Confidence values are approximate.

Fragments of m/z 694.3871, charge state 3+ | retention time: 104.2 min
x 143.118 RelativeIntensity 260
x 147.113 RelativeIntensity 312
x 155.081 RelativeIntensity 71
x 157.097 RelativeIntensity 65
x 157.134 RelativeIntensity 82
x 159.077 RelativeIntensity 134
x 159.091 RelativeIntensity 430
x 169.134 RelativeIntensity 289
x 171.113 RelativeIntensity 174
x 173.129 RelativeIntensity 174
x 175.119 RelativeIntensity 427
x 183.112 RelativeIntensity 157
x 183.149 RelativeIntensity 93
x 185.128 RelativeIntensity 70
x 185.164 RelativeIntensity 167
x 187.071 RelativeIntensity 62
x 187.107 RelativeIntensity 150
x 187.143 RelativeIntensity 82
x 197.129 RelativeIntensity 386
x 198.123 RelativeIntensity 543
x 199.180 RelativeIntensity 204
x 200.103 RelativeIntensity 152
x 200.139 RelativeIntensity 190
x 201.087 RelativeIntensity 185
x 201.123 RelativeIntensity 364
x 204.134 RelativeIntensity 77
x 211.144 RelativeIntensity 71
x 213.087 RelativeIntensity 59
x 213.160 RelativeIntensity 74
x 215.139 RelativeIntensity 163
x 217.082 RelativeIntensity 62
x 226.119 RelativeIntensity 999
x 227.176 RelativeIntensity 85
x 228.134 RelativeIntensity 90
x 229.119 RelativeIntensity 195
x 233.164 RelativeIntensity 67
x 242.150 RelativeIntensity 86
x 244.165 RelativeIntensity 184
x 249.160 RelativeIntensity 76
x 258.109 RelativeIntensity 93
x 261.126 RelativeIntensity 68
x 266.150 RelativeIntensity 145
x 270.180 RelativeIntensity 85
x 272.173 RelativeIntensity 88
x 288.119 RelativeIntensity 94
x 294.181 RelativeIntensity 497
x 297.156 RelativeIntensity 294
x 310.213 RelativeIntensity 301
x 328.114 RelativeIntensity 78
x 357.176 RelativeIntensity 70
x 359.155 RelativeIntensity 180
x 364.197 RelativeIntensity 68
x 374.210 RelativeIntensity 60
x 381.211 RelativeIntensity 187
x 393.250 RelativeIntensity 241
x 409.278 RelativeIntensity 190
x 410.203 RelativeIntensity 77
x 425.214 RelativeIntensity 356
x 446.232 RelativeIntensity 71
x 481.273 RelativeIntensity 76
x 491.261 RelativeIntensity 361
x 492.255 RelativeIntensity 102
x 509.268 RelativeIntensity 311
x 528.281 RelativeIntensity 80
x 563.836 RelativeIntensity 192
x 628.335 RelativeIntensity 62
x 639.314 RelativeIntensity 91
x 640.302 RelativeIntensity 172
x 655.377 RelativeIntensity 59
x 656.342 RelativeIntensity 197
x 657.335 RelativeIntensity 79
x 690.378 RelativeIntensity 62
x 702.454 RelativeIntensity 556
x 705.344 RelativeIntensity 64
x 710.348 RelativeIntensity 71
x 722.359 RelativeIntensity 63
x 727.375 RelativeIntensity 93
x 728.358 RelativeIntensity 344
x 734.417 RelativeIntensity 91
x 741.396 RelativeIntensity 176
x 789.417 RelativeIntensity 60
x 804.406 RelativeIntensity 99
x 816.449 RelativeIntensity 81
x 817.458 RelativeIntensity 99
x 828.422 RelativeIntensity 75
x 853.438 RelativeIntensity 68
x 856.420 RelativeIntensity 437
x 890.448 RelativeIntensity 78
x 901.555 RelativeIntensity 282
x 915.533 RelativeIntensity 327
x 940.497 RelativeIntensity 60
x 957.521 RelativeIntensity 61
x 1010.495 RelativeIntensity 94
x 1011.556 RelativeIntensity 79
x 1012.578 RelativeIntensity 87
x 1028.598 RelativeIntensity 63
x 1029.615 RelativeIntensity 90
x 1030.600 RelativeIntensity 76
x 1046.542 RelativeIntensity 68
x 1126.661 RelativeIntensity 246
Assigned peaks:
y(1): 147.113
y(2): 294.181
y(3): 393.250
y(3) 2+: 197.129
y(6): 702.454
y(8): 901.555
y(9): 1029.615
y(10): 1126.661
y(10) 2+: 563.836
b(2): 226.119
b(4): 410.203
b(5): 509.268
b(6): 656.342
b(7): 727.375
b(8): 856.420
y(9)-NH3: 1012.578
b(5)-H2O: 491.261
a(2): 198.123
a(5): 481.273
a(8): 828.422
int(PQA): 297.156
int(PVL): 310.213
int(PPSV): 381.211
int(PVLV): 409.278
int(PQAQ): 425.214
int(PPSVF): 528.281
Best match: [Carbamidomethyl]-APPSVFAEVPQAQPVLVFK, leaning, 70%; or anything else, doubtful, 30%
Neutral mass: 2080.139 Da

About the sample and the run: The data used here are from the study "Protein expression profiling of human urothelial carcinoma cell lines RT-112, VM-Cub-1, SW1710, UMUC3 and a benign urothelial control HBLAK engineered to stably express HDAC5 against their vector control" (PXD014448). The biological source of the sample is Homo sapiens. Recorded for this sample: strain: RT-112; material: cultured cells; genotype: empty vector control; health: urothelial carcinoma; medium: DMEM GlutaMAX with 10% fetal calf serum. The proteins underwent trypsin digestion. The mass spectrometer used was Q Exactive, with HCD as the fragmentation method.